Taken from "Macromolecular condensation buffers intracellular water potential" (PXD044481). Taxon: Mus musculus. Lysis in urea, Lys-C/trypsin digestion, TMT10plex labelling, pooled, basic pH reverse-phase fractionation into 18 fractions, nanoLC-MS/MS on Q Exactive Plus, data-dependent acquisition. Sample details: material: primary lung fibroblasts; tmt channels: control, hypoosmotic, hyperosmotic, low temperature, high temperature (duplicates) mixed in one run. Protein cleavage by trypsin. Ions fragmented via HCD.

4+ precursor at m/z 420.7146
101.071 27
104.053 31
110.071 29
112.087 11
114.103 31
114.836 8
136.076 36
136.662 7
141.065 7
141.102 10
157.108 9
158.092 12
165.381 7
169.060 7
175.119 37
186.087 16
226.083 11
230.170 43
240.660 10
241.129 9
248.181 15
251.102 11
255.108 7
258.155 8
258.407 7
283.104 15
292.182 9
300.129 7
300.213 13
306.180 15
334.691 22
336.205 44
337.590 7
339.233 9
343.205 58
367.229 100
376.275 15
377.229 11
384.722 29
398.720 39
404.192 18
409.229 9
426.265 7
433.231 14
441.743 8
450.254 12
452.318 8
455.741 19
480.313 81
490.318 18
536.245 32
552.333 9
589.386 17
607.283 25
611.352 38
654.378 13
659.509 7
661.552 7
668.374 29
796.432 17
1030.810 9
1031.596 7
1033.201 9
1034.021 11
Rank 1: (tmt)-HIMGQNVADYM(ox)R - very likely, 90%
Modifications: a TMT 6/10/11-plex tag on the N-terminus and oxidation on M11
Error: +10.1 ppm
Share of listed intensity explained: 58%
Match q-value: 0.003
From protein: Large ribosomal subunit protein uL18 (Rpl5, P47962)
Order not shown by the fragments: V7-M11
Fragment matches:
  101.071 Q immonium
  104.053 M immonium
  110.071 H immonium
  112.087 R-17 immonium
  136.076 Y immonium
  157.108 y1-18
  158.092 y1-17
  175.119 y1
  186.087 internal GQ
  230.170 whole tag
  240.660 b2^2
  258.155 y2-64
  300.129 internal GQN
  306.180 b3^2
  334.691 b4^2
  339.233 a1
  367.229 b1
  398.720 b5^2
  452.318 a2
  455.741 b6^2
  480.313 b2
  536.245 y4-64
  607.283 y5-64
  611.352 b3
  668.374 b4
  796.432 b5